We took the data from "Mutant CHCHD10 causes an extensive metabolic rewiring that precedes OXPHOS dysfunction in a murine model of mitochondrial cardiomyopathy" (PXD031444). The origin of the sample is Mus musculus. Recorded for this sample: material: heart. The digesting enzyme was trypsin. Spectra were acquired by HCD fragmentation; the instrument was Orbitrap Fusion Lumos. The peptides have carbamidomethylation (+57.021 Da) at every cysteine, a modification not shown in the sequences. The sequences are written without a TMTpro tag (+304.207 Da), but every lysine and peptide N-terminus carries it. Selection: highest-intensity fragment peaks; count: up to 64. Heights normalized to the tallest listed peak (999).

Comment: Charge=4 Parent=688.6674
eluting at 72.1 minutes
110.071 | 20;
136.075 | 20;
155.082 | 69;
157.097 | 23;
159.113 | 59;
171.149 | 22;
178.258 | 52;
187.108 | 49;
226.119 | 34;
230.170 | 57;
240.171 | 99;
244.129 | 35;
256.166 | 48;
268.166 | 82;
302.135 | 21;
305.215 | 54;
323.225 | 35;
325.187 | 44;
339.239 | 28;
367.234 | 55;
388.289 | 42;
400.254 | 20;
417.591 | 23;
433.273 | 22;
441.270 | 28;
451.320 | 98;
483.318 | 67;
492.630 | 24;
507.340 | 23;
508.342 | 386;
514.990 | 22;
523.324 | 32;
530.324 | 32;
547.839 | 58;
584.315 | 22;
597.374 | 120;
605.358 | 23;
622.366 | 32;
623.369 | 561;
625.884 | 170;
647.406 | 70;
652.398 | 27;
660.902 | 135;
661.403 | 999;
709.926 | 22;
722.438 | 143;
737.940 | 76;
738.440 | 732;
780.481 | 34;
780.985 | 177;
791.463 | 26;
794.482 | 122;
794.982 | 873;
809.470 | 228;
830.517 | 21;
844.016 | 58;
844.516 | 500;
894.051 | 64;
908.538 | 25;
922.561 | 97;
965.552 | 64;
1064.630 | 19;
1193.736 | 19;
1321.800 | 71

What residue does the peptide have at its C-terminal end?
K, that is, lysine.

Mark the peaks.
int. PG (155.082), int. VG (157.097), int. VS-CO (159.113), int. VS (187.108), int. GAP (226.119), int. GVS (244.129), int. VVG (256.166), int. PGI (268.166), int. SVD (302.135), tag ion (305.215), int. VGAP (325.187), int. PGIV (367.234), y1 (451.320), b3 2+ (483.318), y2 (508.342), int. PGIVVG (523.324), b4 2+ (547.839), b5 2+ (597.374), y3-H2O (605.358), y3 (623.369), b6 2+ (625.884), b7-H2O 2+ (652.398), b7 2+ (661.403), b8 2+ (709.926), y4 (722.438), b9 2+ (738.440), y5-H2O (791.463), b10 2+ (794.982), y5 (809.470), b11 2+ (844.516), b12 2+ (894.051), y6 (908.538), b13 2+ (922.561), y7 (965.552), y8 (1064.630), b5 (1193.736), b7 (1321.800)

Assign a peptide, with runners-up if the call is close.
{"IKDEVGAPGIVVGVSVDGK": "99%"}